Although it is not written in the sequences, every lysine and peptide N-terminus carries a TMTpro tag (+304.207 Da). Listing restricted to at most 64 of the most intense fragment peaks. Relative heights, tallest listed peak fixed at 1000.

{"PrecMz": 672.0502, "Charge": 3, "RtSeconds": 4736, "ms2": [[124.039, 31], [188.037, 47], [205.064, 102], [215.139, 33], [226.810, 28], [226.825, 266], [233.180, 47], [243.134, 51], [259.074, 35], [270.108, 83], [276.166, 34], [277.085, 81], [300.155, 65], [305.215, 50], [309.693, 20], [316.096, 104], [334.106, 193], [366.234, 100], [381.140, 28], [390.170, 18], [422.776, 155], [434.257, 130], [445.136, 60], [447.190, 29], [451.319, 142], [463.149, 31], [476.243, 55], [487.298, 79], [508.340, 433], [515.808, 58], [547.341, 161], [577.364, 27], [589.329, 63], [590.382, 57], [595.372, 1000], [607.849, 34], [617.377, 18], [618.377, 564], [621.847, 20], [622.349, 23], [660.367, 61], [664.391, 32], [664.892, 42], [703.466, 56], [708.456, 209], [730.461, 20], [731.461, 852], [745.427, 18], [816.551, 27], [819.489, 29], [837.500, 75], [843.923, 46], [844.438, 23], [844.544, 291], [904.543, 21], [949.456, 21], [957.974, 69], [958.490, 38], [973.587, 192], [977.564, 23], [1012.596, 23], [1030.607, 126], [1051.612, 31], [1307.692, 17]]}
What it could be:
  ELALLEGM[Oxidation]EISGK - 99%
Precursor error: -1.3 ppm; Intensity explained: 75%; Precursor neutral mass: 2013.129 Da
Marked peaks: {"y3": 595.372, "b4": 731.461, "b3": 618.377, "y2": 508.340, "b5": 844.544, "y4": 708.456, "EGM[Oxidation] internal": 334.106, "b6": 973.587, "b2": 547.341, "y1": 451.319, "b1": 434.257, "b7": 1030.607, "EGM[Oxidation]-H2O internal": 316.096, "GM[Oxidation] internal": 205.064, "M[Oxidation]E internal": 277.085, "y5": 837.500, "LEG internal": 300.155, "a3": 590.382, "a4": 703.466, "LE internal": 243.134, "intact tag": 305.215, "M[Oxidation]E-H2O internal": 259.074, "LE-CO internal": 215.139, "EGM[Oxidation]E internal": 463.149, "y5-H2O": 819.489, "LEGM[Oxidation] internal": 447.190, "y3-H2O": 577.364, "a5": 816.551, "b7-H2O": 1012.596, "M[Oxidation]EI internal": 390.170}
Probably co-isolated: IATVTNFPHGNDDIDIALAETR (4+), giving y2 276.166, y4 476.243, y5 589.329, y6 660.367, b6 904.543, b7 1051.612

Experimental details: Cleavage enzyme: trypsin. Source instrument: Orbitrap Fusion Lumos.